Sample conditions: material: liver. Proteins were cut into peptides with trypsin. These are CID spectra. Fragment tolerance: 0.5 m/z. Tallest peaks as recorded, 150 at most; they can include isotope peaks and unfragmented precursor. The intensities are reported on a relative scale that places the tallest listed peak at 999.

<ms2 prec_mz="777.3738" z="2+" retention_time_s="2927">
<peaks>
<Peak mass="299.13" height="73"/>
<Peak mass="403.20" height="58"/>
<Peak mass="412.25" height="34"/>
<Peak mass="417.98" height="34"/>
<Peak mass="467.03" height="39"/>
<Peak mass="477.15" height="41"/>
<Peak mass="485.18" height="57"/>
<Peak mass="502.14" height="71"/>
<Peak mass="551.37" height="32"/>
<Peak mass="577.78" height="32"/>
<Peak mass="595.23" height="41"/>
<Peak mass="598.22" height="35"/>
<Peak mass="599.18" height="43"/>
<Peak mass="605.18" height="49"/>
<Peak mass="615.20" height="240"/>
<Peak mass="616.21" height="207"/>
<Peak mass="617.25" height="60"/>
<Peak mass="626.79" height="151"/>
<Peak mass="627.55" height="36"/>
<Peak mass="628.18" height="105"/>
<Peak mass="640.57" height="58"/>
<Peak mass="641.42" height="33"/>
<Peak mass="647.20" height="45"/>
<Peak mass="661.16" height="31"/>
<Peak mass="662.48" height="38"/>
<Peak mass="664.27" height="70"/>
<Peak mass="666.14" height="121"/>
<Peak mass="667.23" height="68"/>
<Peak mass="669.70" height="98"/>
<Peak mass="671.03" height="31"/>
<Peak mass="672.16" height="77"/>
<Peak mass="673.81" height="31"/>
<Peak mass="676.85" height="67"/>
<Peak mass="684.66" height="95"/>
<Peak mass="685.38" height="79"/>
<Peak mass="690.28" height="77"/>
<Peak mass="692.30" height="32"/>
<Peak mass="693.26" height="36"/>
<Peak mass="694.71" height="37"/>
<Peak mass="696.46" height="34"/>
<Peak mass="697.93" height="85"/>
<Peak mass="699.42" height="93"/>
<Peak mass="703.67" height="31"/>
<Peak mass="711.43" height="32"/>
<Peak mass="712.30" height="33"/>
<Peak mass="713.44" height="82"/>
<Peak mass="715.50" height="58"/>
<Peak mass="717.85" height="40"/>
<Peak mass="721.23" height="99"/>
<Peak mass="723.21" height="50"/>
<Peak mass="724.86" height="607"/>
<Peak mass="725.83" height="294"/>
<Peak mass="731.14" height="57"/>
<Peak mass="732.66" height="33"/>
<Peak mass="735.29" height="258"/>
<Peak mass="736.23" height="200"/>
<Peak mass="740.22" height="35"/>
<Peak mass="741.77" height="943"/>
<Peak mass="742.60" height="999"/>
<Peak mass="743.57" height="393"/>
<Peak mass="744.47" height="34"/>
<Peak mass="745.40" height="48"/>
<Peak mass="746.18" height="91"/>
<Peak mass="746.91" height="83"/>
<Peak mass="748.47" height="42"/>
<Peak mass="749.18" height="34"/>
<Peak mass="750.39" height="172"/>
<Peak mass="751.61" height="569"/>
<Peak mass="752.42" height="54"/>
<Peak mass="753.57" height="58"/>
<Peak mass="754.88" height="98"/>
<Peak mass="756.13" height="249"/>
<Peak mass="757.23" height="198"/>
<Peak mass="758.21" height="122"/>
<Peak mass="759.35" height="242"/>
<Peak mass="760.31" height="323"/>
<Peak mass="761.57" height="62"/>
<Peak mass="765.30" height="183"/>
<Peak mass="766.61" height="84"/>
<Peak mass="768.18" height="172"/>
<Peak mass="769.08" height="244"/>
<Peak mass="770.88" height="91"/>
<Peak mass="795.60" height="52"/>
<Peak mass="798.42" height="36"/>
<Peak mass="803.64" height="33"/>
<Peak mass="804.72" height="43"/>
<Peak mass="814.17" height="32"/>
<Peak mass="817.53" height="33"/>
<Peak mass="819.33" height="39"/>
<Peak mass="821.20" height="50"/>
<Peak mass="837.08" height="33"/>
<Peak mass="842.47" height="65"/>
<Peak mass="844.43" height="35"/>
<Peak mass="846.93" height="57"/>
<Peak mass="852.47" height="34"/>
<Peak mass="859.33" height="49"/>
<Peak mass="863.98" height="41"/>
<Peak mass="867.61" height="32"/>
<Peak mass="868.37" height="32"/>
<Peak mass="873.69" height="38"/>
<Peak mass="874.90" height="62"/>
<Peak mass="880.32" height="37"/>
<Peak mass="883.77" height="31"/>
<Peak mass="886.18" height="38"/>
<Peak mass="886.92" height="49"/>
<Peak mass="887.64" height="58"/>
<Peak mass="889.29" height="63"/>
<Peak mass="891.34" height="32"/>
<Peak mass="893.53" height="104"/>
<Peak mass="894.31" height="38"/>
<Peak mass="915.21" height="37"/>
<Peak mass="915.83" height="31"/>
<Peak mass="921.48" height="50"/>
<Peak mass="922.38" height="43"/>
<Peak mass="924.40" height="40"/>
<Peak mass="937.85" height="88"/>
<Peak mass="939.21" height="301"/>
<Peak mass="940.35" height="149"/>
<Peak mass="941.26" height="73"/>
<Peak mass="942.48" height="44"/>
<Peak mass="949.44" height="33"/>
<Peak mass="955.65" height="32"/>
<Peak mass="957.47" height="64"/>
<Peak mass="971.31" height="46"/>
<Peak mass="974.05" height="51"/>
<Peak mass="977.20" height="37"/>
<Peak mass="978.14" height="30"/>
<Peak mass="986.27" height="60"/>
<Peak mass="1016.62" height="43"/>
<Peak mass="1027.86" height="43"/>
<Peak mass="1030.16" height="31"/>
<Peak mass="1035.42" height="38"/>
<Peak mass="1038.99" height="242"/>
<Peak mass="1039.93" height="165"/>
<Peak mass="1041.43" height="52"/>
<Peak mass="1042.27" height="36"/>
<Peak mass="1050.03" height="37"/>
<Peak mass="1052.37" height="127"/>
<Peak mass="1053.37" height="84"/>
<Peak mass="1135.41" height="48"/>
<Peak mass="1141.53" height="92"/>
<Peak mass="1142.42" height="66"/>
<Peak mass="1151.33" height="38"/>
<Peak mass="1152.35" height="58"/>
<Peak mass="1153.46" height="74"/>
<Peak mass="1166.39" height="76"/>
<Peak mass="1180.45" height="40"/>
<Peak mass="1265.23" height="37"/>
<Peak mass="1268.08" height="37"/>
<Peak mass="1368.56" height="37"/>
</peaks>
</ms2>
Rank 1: (cam)-GATTNIC(cam)YNVLDR
How sure: doubtful, 30%
Precursor neutral mass: 1552.733 Da
Annotated peaks: y3 (403.20), y5-NH3 (599.18), b6 (615.20), y5 (616.21), y5 iso1 (617.25), y11++ (684.66), precursor-H2O++ (768.18), y7 (939.21), y7 iso1 (940.35), y8 or b9 (1052.37), b10 (1151.33), y9 (1166.39), y11 (1368.56)